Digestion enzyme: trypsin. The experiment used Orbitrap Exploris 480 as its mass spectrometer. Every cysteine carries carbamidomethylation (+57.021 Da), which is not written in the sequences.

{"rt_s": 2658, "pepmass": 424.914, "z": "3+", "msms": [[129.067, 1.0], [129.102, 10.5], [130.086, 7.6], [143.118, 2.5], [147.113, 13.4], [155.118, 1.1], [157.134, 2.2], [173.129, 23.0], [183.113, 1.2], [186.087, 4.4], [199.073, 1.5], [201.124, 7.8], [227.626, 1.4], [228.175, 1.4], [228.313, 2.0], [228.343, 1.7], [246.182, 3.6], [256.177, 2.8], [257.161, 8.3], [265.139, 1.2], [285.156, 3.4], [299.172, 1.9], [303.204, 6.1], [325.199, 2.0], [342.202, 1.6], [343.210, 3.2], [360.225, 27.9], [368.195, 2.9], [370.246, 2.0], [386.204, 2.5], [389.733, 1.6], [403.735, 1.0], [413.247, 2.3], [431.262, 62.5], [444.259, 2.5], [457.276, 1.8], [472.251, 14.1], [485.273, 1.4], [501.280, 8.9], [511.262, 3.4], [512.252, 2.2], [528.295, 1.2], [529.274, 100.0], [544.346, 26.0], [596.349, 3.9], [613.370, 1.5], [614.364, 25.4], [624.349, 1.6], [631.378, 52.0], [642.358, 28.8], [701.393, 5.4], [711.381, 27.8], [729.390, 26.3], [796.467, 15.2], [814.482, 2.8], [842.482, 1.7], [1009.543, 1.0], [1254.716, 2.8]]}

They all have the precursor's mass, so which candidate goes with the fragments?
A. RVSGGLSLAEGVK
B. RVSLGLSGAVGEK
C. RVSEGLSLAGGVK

Final answer: C, RVSEGLSLAGGVK. Matching b and y ions: 5 for A, 4 for B and 15 for C.

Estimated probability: 99%
Assigned peaks: [(129.067, "internal AG"), (129.102, "y1-H2O"), (130.086, "y1-NH3"), (147.113, "y1"), (173.129, "internal LS-CO"), (183.113, "internal LS-H2O"), (186.087, "internal AGG"), (201.124, "internal LS"), (227.626, "b4-H2O²⁺"), (246.182, "y2"), (256.177, "b2"), (265.139, "b5²⁺"), (285.156, "internal AGGV"), (299.172, "internal LAGG"), (303.204, "y3"), (325.199, "b3-H2O"), (343.210, "b3"), (360.225, "y4"), (431.262, "y5"), (444.259, "a4"), (472.251, "b4"), (501.280, "a5"), (511.262, "b5-H2O"), (512.252, "b5-NH3"), (529.274, "b5"), (544.346, "y6"), (613.370, "y7-H2O"), (614.364, "a6"), (624.349, "b6-H2O"), (631.378, "y7"), (642.358, "b6"), (701.393, "a7"), (711.381, "b7-H2O"), (729.390, "b7"), (814.482, "a8"), (842.482, "b8"), (1009.543, "b11-H2O")]